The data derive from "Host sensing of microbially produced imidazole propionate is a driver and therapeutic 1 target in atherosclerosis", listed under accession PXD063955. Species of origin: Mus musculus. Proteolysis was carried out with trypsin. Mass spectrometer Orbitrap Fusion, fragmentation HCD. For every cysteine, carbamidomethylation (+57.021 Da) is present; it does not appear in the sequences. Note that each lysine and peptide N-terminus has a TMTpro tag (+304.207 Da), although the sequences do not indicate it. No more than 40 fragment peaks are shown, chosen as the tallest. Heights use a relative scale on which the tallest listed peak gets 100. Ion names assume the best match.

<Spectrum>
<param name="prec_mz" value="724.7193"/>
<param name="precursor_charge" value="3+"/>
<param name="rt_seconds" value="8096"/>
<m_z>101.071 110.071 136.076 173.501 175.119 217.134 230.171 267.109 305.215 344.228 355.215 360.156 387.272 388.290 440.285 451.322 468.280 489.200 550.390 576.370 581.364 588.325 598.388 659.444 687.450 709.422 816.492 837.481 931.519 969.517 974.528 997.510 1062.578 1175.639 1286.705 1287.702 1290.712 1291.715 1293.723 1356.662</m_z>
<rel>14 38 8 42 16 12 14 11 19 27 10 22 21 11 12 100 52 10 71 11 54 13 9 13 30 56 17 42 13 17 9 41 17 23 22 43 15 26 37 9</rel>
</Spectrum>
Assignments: 451.322 y1; 550.390 y2; 687.450 y3; 344.228 y3++; 816.492 y4; 931.519 y5; 1175.639 y7; 588.325 y7++; 468.280 b1; 581.364 b2; 709.422 b3; 837.481 b4; 997.510 b5; 1356.662 b8; 440.285 a1; 969.517 a5; 267.109 int EH; 360.156 int PFD; 489.200 int PFDE; 101.071 imm Q; 110.071 imm H; 136.076 imm Y; 305.215 tag ion
Rank 1: YLQQCPFDEHVK, 0.99
Chemical formula: C86[13C]14H152N20[15N]4O27S
Calculated monoisotopic mass: 2171.1331 Da
Backbone bonds with an ion: 10 of 11
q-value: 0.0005
Measured neutral mass: 2171.136 Da
Termini: one end was not made by the enzyme